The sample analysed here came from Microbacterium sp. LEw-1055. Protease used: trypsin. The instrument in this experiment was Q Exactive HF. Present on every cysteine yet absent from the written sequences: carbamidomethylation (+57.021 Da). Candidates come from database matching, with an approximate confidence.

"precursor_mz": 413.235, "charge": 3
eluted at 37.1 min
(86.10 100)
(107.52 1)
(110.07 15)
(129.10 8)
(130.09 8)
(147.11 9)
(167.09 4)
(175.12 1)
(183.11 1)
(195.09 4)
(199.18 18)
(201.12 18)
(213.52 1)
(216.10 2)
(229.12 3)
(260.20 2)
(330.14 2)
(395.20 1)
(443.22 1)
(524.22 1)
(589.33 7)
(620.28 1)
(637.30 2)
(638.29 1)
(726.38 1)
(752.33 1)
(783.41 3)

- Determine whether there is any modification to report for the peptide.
  No modification to report.

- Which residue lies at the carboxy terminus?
  Lysine, K.

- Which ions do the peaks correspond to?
  y1 = 147.11, y2 = 260.20, y5 = 589.33, y6 = 726.38, y7 = 783.41, y1-H2O = 129.10, y1-NH3 = 130.09, a2 = 199.18, GH-CO internal = 167.09, GH internal = 195.09, ID-CO internal = 201.12, SQ internal = 216.10, ID internal = 229.12, SQN internal = 330.14, LGHS internal = 395.20, SQNI internal = 443.22, Imm-L/I = 86.10, Imm-H = 110.07

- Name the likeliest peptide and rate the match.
  LIDLGHSQNIK
Confidence: almost certain